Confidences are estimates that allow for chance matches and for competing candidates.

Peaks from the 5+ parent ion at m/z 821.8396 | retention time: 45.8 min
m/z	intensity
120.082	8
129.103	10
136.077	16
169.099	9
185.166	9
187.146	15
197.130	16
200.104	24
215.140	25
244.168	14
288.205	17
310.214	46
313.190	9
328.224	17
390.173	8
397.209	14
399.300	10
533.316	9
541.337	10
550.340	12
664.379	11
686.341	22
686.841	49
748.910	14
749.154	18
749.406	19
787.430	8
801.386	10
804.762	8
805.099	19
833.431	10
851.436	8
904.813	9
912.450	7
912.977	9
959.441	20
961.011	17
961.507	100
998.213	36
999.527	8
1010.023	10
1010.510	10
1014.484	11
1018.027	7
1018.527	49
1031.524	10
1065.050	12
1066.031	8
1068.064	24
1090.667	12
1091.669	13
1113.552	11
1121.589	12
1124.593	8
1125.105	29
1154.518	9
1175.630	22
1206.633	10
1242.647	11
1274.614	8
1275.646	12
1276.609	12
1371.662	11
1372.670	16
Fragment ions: y2 +IR (288.21) | y8 (959.44) | y19^2+ (1065.05) | y20^2+ +I (1121.59) | y22^2+ +GL (1206.63) | y22^3+ (804.76) | y28^3+ (998.21) | b2 +AQ (200.10) | b3 +L (313.19) | b9 (851.44) | b10 +Y (1014.48) | b11 +V (1113.55) | b9-H2O (833.43) | imm. Y (136.08) | y22^3+ M+1 (805.10)
Match: AQLPEGPASYVPALDLAGLIAQGHIHGLKDIPETNDDIR, probability 0.90
PTMs: none
Molecular formula: C182H290N50O58
Cleavages seen: 10 of 38
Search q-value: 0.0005
Neutral mass: 4104.162 Da
Likely also present: ITLVNPPKINPPFDEFFFTPK/3 at m/z 821.12, with b2 (215.14) | y2 (244.17) | b3 (328.22) | b5 (541.34) | b10 (1090.67) | y10 (1274.61) | y11 (1371.66)

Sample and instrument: Conditions of this sample: material: cells; genotype: wild type; treatment: electron donor: methanol; dose: 20 mM; medium: sulfate basal medium with cobalt and vitamin B12; time: mid-exponential phase. The digestion used trypsin. The instrument was Orbitrap Exploris 480, and the fragmentation method was HCD.